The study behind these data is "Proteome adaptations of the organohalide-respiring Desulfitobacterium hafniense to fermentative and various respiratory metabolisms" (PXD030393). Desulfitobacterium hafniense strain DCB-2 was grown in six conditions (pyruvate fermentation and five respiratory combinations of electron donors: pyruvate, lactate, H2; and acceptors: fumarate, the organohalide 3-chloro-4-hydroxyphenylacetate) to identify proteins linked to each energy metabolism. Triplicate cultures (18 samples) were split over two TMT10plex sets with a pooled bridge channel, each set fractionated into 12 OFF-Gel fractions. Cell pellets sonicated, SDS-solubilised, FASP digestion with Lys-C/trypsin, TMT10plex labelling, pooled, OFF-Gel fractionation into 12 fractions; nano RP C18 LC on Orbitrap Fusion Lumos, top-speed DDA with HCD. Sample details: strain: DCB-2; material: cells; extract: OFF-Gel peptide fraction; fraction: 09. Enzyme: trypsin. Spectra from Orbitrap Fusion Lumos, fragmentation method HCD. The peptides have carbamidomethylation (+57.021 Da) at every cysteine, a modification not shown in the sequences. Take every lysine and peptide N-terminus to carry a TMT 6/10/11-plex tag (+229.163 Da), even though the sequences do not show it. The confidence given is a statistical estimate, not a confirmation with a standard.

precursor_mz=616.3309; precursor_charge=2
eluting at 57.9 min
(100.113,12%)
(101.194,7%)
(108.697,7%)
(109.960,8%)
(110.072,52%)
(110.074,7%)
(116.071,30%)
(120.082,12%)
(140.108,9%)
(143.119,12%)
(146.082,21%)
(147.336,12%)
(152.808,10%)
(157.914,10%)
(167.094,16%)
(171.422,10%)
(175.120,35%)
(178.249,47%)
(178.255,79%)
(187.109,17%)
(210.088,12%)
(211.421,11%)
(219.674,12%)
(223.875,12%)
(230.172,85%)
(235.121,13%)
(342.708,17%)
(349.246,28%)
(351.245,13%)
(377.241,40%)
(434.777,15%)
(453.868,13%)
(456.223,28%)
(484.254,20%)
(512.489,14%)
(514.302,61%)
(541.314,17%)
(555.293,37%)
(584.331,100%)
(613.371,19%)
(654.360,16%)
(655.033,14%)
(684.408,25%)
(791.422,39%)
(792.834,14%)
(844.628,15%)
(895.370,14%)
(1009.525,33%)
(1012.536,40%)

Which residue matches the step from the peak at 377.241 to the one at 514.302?
The separation is 137.061, consistent with histidine (H) at residue mass 137.059.

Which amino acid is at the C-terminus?
R = arginine.

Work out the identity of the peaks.
584.33 precursor-CH4SO++, 230.17 intact tag, 514.30 b2+, 110.07 Imm-H, 377.24 b1+, 791.42 y7-CH4SO+, 555.29 y5-CH4SO+, 175.12 y1+, 349.25 a1+, 684.41 b4+, 484.25 y4-CH4SO+, 613.37 b3+, 342.71 b4++, 654.36 y6-CH4SO+, 120.08 Imm-F

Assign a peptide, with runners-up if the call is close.
FHVAPM[+15.9949]ER
Posterior probability: 95%
Could also be: n/a

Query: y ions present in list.
y1.

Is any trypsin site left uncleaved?
No missed cleavages.